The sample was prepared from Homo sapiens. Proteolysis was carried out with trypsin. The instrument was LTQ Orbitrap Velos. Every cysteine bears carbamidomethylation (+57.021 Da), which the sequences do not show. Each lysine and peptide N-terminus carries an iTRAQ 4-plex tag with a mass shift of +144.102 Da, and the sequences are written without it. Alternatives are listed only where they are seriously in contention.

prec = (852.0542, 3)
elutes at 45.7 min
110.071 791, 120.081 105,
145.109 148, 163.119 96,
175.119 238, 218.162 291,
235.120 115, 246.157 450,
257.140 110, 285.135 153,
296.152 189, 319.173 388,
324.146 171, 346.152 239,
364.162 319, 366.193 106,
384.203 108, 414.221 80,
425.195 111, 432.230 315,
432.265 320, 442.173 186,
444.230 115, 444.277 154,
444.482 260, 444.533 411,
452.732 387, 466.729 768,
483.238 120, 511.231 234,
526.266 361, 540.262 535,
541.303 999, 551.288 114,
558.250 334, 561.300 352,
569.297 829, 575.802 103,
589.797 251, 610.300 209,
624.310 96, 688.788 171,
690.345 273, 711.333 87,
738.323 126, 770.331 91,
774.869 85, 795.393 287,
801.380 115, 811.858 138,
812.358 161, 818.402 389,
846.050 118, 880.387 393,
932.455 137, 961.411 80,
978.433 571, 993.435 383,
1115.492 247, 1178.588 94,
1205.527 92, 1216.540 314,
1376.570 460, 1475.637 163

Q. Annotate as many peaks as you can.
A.
541.303 a3
569.297 b3
110.071 H immonium
466.729 b6(2+)
978.433 y8
540.262 b7(2+)
1376.570 y11
246.157 b1
880.387 y14(2+)
818.402 y7
319.173 y3
993.435 y16(2+)
561.300 y5
558.250 y9(2+)
364.162 int(HPE)
1216.540 y10
218.162 a1
795.393 b5
690.345 y6
589.797 b8(2+)
1115.492 y9
346.152 int(HPE-H2O)
175.119 y1
511.231 int(PEHF)
610.300 int(PEHFV)
296.152 int(WH-CO)
324.146 int(WH)
688.788 y11(2+)
1475.637 y12
812.358 y13(2+) iso1
285.135 int(HF)
145.109 whole tag
811.858 y13(2+)
932.455 b6
738.323 y12(2+)
846.050 precursor-H2O(3+)
235.120 int(HP)
801.380 y7-NH3
551.288 b3-H2O
257.140 int(HF-CO)
384.203 int(HFV)
120.081 F immonium
1178.588 b8
770.331 y18(3+)
711.333 b10-H2O(2+)
961.411 y8-NH3

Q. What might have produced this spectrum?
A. TWHPEHFVCTHCQEEIGSR (0.99)